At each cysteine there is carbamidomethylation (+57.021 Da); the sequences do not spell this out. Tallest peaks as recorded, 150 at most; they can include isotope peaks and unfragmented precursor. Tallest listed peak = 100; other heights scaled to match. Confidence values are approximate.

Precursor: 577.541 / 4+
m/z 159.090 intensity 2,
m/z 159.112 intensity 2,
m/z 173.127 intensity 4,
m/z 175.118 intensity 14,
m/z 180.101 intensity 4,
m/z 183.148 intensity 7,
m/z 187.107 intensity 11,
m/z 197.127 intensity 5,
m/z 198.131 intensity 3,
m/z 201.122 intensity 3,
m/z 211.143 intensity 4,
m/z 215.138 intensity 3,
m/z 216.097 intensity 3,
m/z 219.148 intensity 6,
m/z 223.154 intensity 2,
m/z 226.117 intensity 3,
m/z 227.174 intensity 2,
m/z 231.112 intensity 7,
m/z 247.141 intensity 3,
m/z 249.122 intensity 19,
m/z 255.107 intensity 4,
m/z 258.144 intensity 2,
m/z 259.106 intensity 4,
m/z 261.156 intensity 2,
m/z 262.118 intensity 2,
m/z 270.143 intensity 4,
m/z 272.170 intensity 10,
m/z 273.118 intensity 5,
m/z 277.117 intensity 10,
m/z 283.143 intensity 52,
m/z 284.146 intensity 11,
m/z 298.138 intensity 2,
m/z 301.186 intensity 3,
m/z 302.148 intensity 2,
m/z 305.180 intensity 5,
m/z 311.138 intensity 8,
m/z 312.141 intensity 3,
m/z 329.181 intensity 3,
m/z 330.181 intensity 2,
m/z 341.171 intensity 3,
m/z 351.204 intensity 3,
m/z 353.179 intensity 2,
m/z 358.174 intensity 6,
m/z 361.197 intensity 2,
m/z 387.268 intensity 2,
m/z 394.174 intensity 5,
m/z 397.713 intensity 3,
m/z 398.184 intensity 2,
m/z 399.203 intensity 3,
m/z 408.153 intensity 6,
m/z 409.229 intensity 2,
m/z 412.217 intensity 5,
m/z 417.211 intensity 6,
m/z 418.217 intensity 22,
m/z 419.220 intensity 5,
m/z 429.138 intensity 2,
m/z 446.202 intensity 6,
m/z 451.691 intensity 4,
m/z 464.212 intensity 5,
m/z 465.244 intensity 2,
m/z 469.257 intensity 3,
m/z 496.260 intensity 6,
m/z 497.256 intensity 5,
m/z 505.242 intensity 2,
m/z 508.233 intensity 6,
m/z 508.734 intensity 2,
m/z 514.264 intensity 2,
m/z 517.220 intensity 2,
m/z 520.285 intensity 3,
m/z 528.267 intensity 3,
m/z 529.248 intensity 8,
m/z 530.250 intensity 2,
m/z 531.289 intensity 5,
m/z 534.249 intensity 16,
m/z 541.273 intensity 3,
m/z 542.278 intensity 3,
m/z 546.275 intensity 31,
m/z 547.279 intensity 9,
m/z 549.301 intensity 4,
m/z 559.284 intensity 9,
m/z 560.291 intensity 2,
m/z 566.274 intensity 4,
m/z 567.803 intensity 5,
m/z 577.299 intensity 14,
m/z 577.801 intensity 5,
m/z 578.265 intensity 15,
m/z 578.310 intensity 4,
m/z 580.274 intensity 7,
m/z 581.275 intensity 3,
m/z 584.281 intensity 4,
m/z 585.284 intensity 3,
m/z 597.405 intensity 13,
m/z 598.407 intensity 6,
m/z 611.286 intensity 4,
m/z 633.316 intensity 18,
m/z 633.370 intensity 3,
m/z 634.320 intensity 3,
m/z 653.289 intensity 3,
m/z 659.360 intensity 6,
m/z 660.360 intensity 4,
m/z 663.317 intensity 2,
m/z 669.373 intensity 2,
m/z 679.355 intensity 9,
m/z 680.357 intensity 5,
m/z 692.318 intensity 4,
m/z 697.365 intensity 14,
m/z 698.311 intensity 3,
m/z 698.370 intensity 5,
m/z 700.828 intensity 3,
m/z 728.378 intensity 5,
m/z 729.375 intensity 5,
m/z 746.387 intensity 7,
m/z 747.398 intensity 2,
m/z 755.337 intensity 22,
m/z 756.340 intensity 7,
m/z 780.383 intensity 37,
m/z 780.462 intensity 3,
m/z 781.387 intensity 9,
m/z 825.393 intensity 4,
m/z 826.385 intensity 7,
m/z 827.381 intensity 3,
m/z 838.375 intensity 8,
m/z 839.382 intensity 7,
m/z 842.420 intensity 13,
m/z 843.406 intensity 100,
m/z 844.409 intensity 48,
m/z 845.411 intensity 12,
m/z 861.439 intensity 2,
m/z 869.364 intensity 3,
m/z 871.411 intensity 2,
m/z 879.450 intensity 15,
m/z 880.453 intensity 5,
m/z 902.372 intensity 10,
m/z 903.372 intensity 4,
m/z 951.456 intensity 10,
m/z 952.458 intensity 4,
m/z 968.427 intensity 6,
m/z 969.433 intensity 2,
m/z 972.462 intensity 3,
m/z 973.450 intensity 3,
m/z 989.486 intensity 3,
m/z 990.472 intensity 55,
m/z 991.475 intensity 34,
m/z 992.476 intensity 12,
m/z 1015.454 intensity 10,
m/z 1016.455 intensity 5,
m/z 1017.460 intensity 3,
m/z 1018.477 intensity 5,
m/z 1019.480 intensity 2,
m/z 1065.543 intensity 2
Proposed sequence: IM[Oxidation]HVSLPIGNTILM[Oxidation]GSDSHPR, probability 99%
Chemical formula: C98H163N29O31S2
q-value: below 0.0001
Observed mass: 2306.135 Da
Residues whose order the peaks leave open: I1-H3, G9-I12
Assigned peaks: 175.118 y1 | 197.127 b2-CH4SO | 272.170 y2 | 397.713 b7 2+ | 398.184 b3 | 409.229 y3 | 451.691 y8 2+ | 469.257 a4 | 496.260 y4 | 497.256 b4 | 508.233 y9 2+ | 508.734 y9 2+ isotope | 520.285 b5-CH4SO | 566.274 b5-H2O | 584.281 b5 | 585.284 b5 isotope | 611.286 y5 | 633.370 b6-CH4SO | 663.317 y12-H2O 2+ | 669.373 a6 | 679.355 b6-H2O | 680.357 b6-H2O isotope | 692.318 y13-NH3 2+ | 697.365 b6 | 698.311 y6 | 698.370 b6 isotope | 700.828 y13 2+ | 755.337 y7 | 756.340 y7 isotope | 838.375 y8-CH4SO | 839.382 y8-CH4SO isotope | 902.372 y8 | 903.372 y8 isotope | 951.456 y9-CH4SO | 952.458 y9-CH4SO isotope | 1015.454 y9 | 1016.455 y9 isotope | 1017.460 y9 2nd isotope

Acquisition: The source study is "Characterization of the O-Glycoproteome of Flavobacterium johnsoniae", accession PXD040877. Organism(s): Flavobacterium johnsoniae UW101. Peptides were produced with trypsin as the protease. MS used: Orbitrap Fusion Lumos.